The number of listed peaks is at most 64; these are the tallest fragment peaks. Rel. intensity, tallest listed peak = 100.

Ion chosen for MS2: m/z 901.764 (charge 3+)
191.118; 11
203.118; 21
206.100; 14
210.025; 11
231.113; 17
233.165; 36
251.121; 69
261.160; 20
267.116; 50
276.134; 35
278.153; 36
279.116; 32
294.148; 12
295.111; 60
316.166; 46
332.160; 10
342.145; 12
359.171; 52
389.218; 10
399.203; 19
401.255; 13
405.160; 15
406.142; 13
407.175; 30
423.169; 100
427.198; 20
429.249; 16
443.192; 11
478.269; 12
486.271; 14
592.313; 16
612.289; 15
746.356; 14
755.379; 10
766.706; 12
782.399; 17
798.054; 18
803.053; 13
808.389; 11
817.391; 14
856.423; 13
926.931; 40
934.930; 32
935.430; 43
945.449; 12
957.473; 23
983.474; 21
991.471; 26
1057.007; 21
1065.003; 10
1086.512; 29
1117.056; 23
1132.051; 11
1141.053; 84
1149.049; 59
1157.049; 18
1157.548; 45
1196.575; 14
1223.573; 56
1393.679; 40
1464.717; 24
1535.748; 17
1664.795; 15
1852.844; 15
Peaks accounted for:
ion	m/z
y2 +MK	278.153
y4 +SI	478.269
y5 +N	592.313
y6 +Y	755.379
y7 +T	856.423
y8 +T	957.473
y9 +E	1086.512
y10 +H	1223.573
y10++	612.289
y12 +GI	1393.679
y13 +A	1464.717
y14 +A	1535.748
y15 +E	1664.795
y17 +GM	1852.844
y17++	926.931
y18++ +L	983.474
y19++ +F	1057.007
y21++ +PA	1141.053
b2 +M[+15.9949]F	295.111
b3 +Q	423.169
y21-H2O++	1132.051
y22-NH3++	1196.575
b2-CH4SO	231.113
b3-CH4SO	359.171
b3-H2O	405.160
b3-NH3	406.142
a2	267.116
internal FL-CO	233.165
internal FL	261.160
internal FQ	276.134
internal PAF	316.166
internal AFLG	389.218
internal PAFL	429.249
internal PAFLG	486.271
Possible sequences:
1. M[+15.9949]FQPAFLGMEAAGIHETTYNSIMK (prob. 0.90)
Theoretical neutral mass: 2702.2543 Da | Intensity explained: 60% | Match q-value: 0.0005 | Peptide ends: one end was not made by the enzyme | Residues the ladder does not order: M1-F2, P4-A5, G8-M9, G13-I14, S21-I22, M23-K24

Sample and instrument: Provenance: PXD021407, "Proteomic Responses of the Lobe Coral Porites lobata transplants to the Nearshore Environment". In terms of species, the sample is from Porites lobata. The protease here was trypsin. For these measurements the instrument was Q Exactive and fragmentation was done by HCD.